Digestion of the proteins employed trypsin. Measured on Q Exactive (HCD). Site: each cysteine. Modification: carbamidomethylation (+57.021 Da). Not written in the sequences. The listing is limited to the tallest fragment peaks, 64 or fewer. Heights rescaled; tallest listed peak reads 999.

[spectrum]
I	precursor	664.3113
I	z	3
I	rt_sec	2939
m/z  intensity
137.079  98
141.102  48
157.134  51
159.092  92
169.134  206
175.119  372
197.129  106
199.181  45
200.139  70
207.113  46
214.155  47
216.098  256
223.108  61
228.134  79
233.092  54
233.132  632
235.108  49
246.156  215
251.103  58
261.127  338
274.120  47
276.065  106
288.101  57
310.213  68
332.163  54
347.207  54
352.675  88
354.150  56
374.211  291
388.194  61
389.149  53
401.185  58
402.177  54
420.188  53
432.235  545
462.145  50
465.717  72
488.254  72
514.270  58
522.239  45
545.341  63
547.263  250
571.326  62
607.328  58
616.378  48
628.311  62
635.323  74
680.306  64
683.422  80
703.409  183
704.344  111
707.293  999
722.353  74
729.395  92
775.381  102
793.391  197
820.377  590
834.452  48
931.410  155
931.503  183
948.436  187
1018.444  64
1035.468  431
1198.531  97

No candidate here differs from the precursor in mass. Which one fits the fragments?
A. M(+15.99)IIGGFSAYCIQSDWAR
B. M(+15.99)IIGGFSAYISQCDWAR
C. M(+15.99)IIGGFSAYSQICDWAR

Result: C, M(+15.99)IIGGFSAYSQICDWAR.

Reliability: very strong, 99%
Annotated peaks: 159.092 = Imm-W; 175.119 = y1; 197.129 = b2-64; 207.113 = int FS-28; 216.098 = int SQ; 223.108 = int YS-28; 228.134 = int IGG; 233.092 = int YS-18; 233.132 = a2; 235.108 = int FS; 246.156 = y2; 251.103 = int YS; 261.127 = b2; 274.120 = int IC; 276.065 = int CD; 310.213 = b3-64; 354.150 = y5^2; 374.211 = b3; 389.149 = int ICD; 402.177 = y6-17^2; 432.235 = y3; 462.145 = int CDW; 465.717 = y7-18^2; 488.254 = b5; 547.263 = y4; 571.326 = b6-64; 607.328 = a6; 635.323 = b6; 704.344 = b7-18; 707.293 = y5; 722.353 = b7; 729.395 = b8-64; 775.381 = b8-18; 793.391 = b8; 820.377 = y6; 931.410 = y7-17; 948.436 = y7; 1018.444 = y8-17; 1035.468 = y8; 1198.531 = y9
Another precursor seems to contribute: AIM(+15.99)MSDLGLNPMSAGTVIR [z=3] - 332.163 = b3; 545.341 = y5; 616.378 = y6; 703.409 = y7; 834.452 = y8; 931.503 = y9